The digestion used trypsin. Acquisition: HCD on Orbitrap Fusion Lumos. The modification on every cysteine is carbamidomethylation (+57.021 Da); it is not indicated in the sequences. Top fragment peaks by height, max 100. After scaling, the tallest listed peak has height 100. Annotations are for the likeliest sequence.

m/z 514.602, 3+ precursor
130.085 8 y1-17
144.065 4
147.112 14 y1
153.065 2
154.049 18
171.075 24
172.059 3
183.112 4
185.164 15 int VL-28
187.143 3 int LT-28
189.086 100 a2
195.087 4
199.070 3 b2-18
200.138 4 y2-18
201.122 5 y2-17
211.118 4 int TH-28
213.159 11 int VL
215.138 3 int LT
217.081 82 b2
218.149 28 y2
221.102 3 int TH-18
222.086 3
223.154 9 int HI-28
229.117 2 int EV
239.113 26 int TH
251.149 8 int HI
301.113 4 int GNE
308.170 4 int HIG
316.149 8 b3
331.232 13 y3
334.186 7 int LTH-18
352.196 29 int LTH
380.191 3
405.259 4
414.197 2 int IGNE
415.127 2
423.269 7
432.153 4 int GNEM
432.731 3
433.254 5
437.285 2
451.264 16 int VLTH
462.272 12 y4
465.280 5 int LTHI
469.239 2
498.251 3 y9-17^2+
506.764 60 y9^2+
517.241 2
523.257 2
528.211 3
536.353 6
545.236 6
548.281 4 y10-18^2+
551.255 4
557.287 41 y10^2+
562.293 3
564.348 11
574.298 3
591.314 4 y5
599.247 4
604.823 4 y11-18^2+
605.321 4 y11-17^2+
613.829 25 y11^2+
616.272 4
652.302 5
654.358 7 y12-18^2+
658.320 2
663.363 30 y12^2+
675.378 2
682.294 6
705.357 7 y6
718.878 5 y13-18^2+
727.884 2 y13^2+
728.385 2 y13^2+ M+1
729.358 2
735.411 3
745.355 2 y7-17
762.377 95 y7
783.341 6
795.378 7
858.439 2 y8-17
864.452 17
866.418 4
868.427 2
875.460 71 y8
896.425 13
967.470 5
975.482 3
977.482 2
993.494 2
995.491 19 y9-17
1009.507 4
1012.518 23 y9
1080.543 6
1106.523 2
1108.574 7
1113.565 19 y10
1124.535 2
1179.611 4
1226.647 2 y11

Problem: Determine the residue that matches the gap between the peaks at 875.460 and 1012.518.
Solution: Spacing 137.058 -> histidine (H), residue mass 137.059.

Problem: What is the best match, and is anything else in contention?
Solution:
* SEVLTHIGNEMLAK [0.99]

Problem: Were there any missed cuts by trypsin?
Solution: No site was missed.

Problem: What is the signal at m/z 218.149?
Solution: m/z 218.149 is due to y2, that is, the last 2 residues (AK), charge 1+.

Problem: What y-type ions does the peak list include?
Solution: y1, y2, y3, y4, y5, y6, y7, y8, y9, y10, y11, y12 and y13.